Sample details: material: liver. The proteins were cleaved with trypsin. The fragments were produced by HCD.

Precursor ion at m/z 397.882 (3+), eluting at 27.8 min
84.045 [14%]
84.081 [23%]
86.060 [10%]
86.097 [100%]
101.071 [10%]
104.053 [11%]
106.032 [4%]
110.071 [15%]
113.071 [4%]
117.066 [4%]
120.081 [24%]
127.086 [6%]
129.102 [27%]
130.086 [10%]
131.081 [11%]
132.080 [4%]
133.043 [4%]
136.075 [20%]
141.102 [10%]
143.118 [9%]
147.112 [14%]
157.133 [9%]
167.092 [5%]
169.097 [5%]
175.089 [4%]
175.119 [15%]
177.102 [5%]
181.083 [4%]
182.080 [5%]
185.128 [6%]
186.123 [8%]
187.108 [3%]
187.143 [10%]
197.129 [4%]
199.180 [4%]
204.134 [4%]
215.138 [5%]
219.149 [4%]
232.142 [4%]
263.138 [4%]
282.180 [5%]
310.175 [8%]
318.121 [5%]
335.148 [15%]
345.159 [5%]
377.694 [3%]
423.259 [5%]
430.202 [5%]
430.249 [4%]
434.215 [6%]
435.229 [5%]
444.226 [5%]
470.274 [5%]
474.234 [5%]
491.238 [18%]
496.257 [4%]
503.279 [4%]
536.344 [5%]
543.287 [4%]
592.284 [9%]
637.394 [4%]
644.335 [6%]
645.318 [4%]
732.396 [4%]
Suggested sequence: [Carbamidomethyl]-IKMVATGVC[Carbamidomethyl]R, leaning, 70%
Measured neutral mass: 1190.624 Da
Peak annotations: 175.12 -> y1, 335.15 -> y2, 434.22 -> y3, 491.24 -> y4, 592.28 -> y5, 430.25 -> b3, 318.12 -> y2-17, 645.32 -> y6-18, 282.18 -> b2-17, 141.10 -> b2-18(2+), 143.12 -> a1, 84.08 -> imm(K-17), 86.10 -> imm(L/I), 104.05 -> imm(M), 133.04 -> imm(C(cam))